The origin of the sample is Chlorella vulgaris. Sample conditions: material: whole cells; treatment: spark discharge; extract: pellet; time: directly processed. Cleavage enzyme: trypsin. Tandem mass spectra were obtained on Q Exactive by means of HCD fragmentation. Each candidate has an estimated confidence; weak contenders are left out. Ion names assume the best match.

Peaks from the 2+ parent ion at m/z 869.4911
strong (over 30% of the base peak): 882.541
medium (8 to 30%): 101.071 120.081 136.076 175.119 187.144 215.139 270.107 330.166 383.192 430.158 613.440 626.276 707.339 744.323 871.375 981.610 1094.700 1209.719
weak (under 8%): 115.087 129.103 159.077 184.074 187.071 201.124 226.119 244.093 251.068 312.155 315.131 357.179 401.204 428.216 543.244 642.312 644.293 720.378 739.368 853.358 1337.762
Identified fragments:
  101.071 Q immonium
  159.077 int(DA-CO)
  175.119 y(1)
  187.071 int(DA)
  187.144 a(2)
  215.139 b(2)
  244.093 int(QD)
  270.107 int(PGD)
  312.155 b(3)-H2O
  315.131 int(DAQ)
  330.166 b(3)
  357.179 int(QDL)
  383.192 b(4)-H2O
  401.204 b(4)
  428.216 int(IDAQ)
  430.158 int(DAQD)
  613.440 y(5)
  626.276 b(6)-H2O
  644.293 b(6)
  739.368 b(7)-H2O
  882.541 y(8)
  981.610 y(9)
  1094.700 y(10)
  1209.719 y(11)
Proposed peptides: {"TIDAQDLVPGDIVIIR": "99%"}
Error: +0.2 ppm
Cleavages seen: 9 of 15
Taxon: Chlorella vulgaris
Measured neutral mass: 1736.968 Da
Order taken from the database: T1-I2, P9-D11, I12-I15